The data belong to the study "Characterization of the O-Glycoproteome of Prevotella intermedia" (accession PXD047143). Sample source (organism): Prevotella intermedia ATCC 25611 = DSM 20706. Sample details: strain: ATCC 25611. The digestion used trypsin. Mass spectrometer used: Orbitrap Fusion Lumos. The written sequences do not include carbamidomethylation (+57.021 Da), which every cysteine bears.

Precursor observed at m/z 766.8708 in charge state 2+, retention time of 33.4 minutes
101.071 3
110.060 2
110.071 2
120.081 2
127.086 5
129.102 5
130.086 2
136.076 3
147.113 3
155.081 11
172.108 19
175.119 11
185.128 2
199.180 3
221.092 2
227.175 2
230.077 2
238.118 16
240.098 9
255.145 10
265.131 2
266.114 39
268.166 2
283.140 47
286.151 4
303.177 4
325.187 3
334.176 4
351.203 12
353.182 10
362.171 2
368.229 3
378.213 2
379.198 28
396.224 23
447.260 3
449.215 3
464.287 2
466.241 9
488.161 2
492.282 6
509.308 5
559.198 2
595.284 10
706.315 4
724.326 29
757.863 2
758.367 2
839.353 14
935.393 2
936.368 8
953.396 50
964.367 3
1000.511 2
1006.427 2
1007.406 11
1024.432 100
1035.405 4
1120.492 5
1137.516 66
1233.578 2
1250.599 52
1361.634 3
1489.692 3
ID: [+26.0157]-QQLLANDEEYQR (fairly confident, 85%)
Monoisotopic mass: 1531.7267 Da; Precursor error: +0.2 ppm; Observed mass: 1531.727 Da; Order not shown by the fragments: none
Assigned peaks:
- 101.071: immonium Q
- 127.086: a(1)
- 136.076: immonium Y
- 155.081: b(1)
- 175.119: y(1)
- 185.128: internal-LA
- 199.180: internal-LL-CO
- 227.175: internal-LL
- 230.077: internal-ND
- 255.145: a(2)
- 265.131: b(2)-H2O
- 266.114: b(2)-NH3
- 283.140: b(2)
- 286.151: y(2)-NH3
- 303.177: y(2)
- 368.229: a(3)
- 378.213: b(3)-H2O
- 379.198: b(3)-NH3
- 396.224: b(3)
- 449.215: y(3)-NH3
- 466.241: y(3)
- 488.161: internal-NDEE
- 492.282: b(4)-NH3
- 509.308: b(4)
- 595.284: y(4)
- 706.315: y(5)-H2O
- 724.326: y(5)
- 757.863: precursor-H2O++
- 758.367: precursor-H2O++ 13C
- 839.353: y(6)
- 935.393: y(7)-H2O
- 936.368: y(7)-NH3
- 953.396: y(7)
- 1006.427: y(8)-H2O
- 1007.406: y(8)-NH3
- 1024.432: y(8)
- 1120.492: y(9)-NH3
- 1137.516: y(9)
- 1233.578: y(10)-NH3
- 1250.599: y(10)
- 1361.634: y(11)-NH3